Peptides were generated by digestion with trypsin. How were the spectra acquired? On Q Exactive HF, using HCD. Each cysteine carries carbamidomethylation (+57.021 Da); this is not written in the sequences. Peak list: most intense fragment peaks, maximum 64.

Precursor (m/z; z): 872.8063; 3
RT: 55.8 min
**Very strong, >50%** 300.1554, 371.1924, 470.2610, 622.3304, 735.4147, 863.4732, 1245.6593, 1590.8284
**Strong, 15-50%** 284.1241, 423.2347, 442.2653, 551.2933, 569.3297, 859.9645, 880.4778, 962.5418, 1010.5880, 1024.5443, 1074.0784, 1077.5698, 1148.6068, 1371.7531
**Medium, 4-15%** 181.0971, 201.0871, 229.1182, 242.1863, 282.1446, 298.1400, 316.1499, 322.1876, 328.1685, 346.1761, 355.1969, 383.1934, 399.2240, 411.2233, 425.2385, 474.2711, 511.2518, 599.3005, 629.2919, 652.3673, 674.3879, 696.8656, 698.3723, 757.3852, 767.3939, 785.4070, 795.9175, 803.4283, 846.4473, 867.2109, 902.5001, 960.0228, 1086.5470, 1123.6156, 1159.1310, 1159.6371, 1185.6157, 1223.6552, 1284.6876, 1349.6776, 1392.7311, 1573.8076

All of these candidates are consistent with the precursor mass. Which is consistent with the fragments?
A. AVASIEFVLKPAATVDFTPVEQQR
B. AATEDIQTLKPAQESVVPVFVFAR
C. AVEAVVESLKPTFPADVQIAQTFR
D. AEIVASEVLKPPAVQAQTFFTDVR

AVEAVVESLKPTFPADVQIAQTFR (C).

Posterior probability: 99%
Interpreted peaks: y2 +FR (322.1876) | y3 +T (423.2347) | y4 +Q (551.2933) | y5 +A (622.3304) | y6 +I (735.4147) | y7 +Q (863.4732) | y8 +V (962.5418) | y9 +D (1077.5698) | y10 +A (1148.6068) | y11 +P (1245.6593) | y12 +F (1392.7311) | y12^2+ (696.8656) | y14 +PT (1590.8284) | y14^2+ (795.9175) | y15^2+ +K (859.9645) | y17^2+ +SL (960.0228) | y18^2+ +E (1024.5443) | y19^2+ +V (1074.0784) | y21^2+ +AV (1159.1310) | y22^2+ +E (1223.6552) | b3 +AVE (300.1554) | b4 +A (371.1924) | b5 +V (470.2610) | b6 +V (569.3297) | b7 +E (698.3723) | b8 +S (785.4070) | b13 (1371.7531) | y7-NH3 (846.4473) | y14-NH3 (1573.8076) | b3-H2O (282.1446) | b8-H2O (767.3939) | b9-H2O (880.4778) | a5 (442.2653) | internal EA (201.0871) | internal VE (229.1182) | internal LK (242.1863) | internal PAD (284.1241) | internal VES-H2O (298.1400) | internal VES (316.1499) | internal PTF-H2O (328.1685) | internal PTF (346.1761) | internal PADV (383.1934) | internal VEAV (399.2240) | internal KPTF (474.2711) | internal PADVQ (511.2518) | internal PTFPAD (629.2919) | y21^2+ M+1 (1159.6371)